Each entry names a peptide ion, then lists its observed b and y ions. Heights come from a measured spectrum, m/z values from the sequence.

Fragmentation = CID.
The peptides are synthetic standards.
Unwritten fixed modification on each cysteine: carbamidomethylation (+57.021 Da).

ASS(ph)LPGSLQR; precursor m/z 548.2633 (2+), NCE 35
657.3679 = 999 [y6]
329.1876 = 90 [y6²⁺]
303.1775 = 40 [y2]
560.3151 = 40 [y5]
326.0748 = 30 [b3]
416.2616 = 30 [y3]
503.2936 = 30 [y4]
770.4519 = 30 [y7]
175.1190 = 20 [y1]
439.1588 = 20 [b4]
469.2288 = 20 [y8²⁺]
512.7448 = 20 [y9²⁺]
937.4503 = 20 [y8]

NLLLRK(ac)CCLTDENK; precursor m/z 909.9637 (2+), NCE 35
1429.7290 = 999 [b11]
1213.6544 = 599 [b9]
1558.7716 = 500 [b12]
1314.7020 = 430 [b10]
940.5397 = 350 [b7]
879.3876 = 320 [y7]
780.5090 = 260 [b6]
1100.5703 = 250 [b8]
606.2729 = 230 [y5]
390.1983 = 190 [y3]
796.4001 = 190 [y12²⁺]
505.2253 = 180 [y4]
610.4035 = 160 [b5]
1209.5238 = 160 [y9]
341.2183 = 140 [b3]
1039.4183 = 130 [y8]
607.3308 = 120 [b9²⁺]
719.3570 = 110 [y6]
1672.8146 = 110 [b13]
1478.7090 = 100 [y11]
683.3161 = 90 [y10²⁺]
715.3682 = 80 [b11²⁺]
261.1557 = 70 [y2]
739.8582 = 70 [y11²⁺]
1365.6250 = 70 [y10]
836.9109 = 60 [b13²⁺]
454.3024 = 50 [b4]
550.7888 = 50 [b8²⁺]
852.9422 = 50 [y13²⁺]
657.8547 = 40 [b10²⁺]
605.2656 = 30 [y9²⁺]
1591.7931 = 30 [y12]
470.7735 = 20 [b7²⁺]
440.1975 = 10 [y7²⁺]
520.2128 = 10 [y8²⁺]

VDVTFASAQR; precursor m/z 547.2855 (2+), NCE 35
679.3522 = 999 [y6]
532.2838 = 789 [y5]
461.2467 = 749 [y4]
780.3999 = 739 [y7]
415.2187 = 410 [b4]
562.2871 = 300 [b5]
633.3243 = 300 [b6]
374.2146 = 290 [y3]
879.4683 = 290 [y8]
440.2378 = 250 [y8²⁺]
314.1711 = 180 [b3]
303.1775 = 150 [y2]
720.3563 = 110 [b7]
215.1026 = 100 [b2]
791.3934 = 90 [b8]
919.4520 = 90 [b9]
497.7513 = 60 [y9²⁺]
175.1190 = 40 [y1]
994.4952 = 40 [y9]
340.1797 = 20 [y6²⁺]

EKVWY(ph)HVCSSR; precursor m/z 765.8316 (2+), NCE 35
701.3103 = 999 [y10²⁺]
637.2628 = 839 [y9²⁺]
745.3410 = 719 [y6]
1174.4500 = 689 [y8]
587.7286 = 490 [y8²⁺]
988.3707 = 430 [y7]
509.2137 = 380 [y4]
608.2820 = 290 [y5]
357.2133 = 180 [b3]
1273.5183 = 140 [y9]
349.1830 = 110 [y3]
635.2598 = 110 [b9²⁺]
262.1510 = 90 [y2]
543.2925 = 90 [b4]
678.7758 = 90 [b10²⁺]
1356.5442 = 90 [b10]
786.3222 = 80 [b5]
258.1448 = 70 [b2]
1022.4495 = 70 [b7]
373.1741 = 60 [y6²⁺]
591.7437 = 60 [b8²⁺]
494.6890 = 50 [y7²⁺]
923.3811 = 50 [b6]
1182.4802 = 50 [b8]
393.6647 = 40 [b5²⁺]
511.7284 = 40 [b7²⁺]
1269.5122 = 30 [b9]

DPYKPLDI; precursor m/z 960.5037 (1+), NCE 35
845.4767 = 999 [y7]
829.4091 = 180 [b7]
504.2453 = 120 [b4]
714.3821 = 120 [b6]
376.1503 = 100 [b3]
457.2657 = 100 [y4]
585.3607 = 100 [y5]
748.4240 = 100 [y6]

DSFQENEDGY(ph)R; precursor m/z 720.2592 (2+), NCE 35
619.2297 = 999 [y9²⁺]
833.2825 = 919 [y6]
962.3251 = 599 [y7]
590.1970 = 559 [y4]
475.1701 = 350 [y3]
607.2358 = 350 [b5]
545.6955 = 340 [y8²⁺]
662.7457 = 190 [y10²⁺]
850.3214 = 180 [b7]
478.1932 = 170 [b4]
965.3483 = 140 [b8]
1090.3837 = 130 [y8]
418.1486 = 90 [y2]
1265.3994 = 80 [b10]
350.1347 = 50 [b3]
1022.3698 = 50 [b9]
1237.4521 = 20 [y9]

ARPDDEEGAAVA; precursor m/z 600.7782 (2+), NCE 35
556.2543 = 999 [b11²⁺]
506.7202 = 360 [b10²⁺]
1012.4330 = 150 [b10]
471.2016 = 40 [b9²⁺]
941.3959 = 40 [b9]
189.1234 = 10 [y2]
555.2521 = 10 [b5]
973.4109 = 10 [y10]

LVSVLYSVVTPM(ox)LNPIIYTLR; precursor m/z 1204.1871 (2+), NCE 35
1346.7501 = 999 [y11]
1447.7977 = 509 [y12]
1546.8662 = 420 [y13]
875.5349 = 120 [y7]
989.5778 = 110 [y8]
552.3140 = 100 [y4]
960.5764 = 100 [b9]
1061.6241 = 100 [b10]
861.5081 = 90 [b8]
948.5186 = 60 [y16²⁺]
1532.8392 = 60 [b14]
665.3981 = 50 [y5]
675.4076 = 50 [b6]
1098.1108 = 50 [y19²⁺]
1147.6450 = 50 [y20²⁺]
1732.9666 = 50 [y15]
762.4396 = 40 [b7]
1158.6769 = 40 [b11]
773.9367 = 30 [y13²⁺]
1005.0606 = 30 [y17²⁺]
1054.5948 = 30 [y18²⁺]
1102.6619 = 30 [y9]
1249.6973 = 30 [y10]
1418.7964 = 30 [b13]
1645.9346 = 30 [y14]
389.2507 = 20 [y3]
512.3442 = 20 [b5]
778.4822 = 20 [y6]
1305.7123 = 20 [b12]
1856.0602 = 20 [b17]
625.3523 = 10 [y10²⁺]
1742.9761 = 10 [b16]
1896.0299 = 10 [y16]